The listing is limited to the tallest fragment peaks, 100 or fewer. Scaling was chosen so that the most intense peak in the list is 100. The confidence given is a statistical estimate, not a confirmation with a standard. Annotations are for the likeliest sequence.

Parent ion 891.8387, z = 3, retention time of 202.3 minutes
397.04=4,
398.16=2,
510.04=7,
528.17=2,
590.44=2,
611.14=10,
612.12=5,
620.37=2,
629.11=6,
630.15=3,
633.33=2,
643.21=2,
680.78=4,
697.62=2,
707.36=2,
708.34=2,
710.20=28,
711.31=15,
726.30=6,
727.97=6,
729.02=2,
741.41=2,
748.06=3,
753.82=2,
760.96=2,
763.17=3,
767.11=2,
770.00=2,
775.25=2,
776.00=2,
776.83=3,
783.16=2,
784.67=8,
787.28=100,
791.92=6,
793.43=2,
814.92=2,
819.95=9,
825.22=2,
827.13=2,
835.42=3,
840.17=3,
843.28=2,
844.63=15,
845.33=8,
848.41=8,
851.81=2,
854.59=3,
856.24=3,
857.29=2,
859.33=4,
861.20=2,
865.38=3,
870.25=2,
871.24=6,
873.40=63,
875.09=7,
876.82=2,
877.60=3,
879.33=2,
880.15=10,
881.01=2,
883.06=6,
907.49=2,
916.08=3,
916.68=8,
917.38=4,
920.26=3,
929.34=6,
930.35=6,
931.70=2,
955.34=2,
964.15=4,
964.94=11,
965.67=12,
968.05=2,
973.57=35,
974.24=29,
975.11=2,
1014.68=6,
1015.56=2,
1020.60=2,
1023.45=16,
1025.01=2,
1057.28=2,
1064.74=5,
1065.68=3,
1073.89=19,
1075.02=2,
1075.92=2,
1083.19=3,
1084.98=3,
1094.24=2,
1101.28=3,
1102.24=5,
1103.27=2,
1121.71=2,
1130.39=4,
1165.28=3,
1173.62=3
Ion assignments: y13(2+) (787.28); y14(2+) +D (844.63); y15(2+) +G (873.40); y16(2+) +S (916.68); y17(2+) +N (973.57); y18(2+) +V (1023.45); y19(2+) +T (1073.89); b5 (528.17); b9 (929.34); y19-H2O(3+) or b7-H2O (710.20); y17-H2O(2+) or y17-NH3(2+) (964.94)
Potential peptides:
1) (ac)-ATLSLTVNSGDPPLGALLAVEHVK(tmt) (very high, 99%)
PTMs: acetylation on the N-terminus and a TMT 6/10/11-plex tag on K24; Formula: C117[13C]4H202N29[15N]O37; Precursor mass error: -0.3 ppm; Explained intensity: 47%; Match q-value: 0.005; Organism: Homo sapiens; Precursor neutral mass: 2672.494 Da

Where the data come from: Species: Homo sapiens. Sample details: strain: WM3918; material: melanoma cells; genotype: CRKL overexpression; extract: anti-V5 immunoprecipitation; multiplexed groups: V5-tagged CRKL bait (6 replicates) and untagged CRKL control (5 replicates). Proteins were cut into peptides with trypsin. These are CID spectra acquired on Orbitrap Fusion Lumos. The fragment scans are low resolution (about ±0.5 m/z).